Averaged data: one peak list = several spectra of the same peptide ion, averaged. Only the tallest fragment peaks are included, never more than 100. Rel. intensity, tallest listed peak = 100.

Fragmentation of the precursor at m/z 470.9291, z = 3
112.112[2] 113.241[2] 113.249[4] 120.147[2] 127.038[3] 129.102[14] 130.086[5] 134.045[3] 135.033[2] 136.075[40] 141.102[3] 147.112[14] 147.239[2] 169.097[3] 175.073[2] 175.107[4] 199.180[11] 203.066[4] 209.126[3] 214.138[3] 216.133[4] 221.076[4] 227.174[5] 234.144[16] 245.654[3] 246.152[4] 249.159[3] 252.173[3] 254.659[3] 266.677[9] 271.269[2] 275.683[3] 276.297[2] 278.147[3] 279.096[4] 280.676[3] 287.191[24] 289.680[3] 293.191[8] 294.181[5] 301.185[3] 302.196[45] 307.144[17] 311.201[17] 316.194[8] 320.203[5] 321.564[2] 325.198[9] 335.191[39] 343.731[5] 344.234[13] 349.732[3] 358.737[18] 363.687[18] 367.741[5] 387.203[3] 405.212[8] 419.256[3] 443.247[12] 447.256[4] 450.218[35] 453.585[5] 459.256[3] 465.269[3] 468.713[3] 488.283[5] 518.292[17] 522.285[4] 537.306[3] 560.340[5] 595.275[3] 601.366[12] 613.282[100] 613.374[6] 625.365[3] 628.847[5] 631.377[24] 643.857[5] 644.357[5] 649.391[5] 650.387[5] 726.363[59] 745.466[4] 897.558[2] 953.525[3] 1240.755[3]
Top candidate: APK[Hex]LLIYDTSK
Confidence: 99%
PTMs: a hexose on K3
Molecular formula: C64H107N13O22
Share of listed intensity explained: 49%
Bond coverage: 7 of 10
Peak annotations:
- 613.282: y5
- 726.363: y6
- 136.075: immonium Y
- 335.191: y3
- 450.218: y4
- 363.687: y6^2
- 307.144: y5^2
- 234.144: y2
- 129.102: y1-H2O
- 147.112: y1
- 199.180: int LL-CO
- 130.086: y1-NH3
- 227.174: int LL
- 216.133: y2-H2O
- 279.096: int YD
- 141.102: a2
- 169.097: b2
- 595.275: y5-H2O

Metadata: Note that fragmentation was by HCD.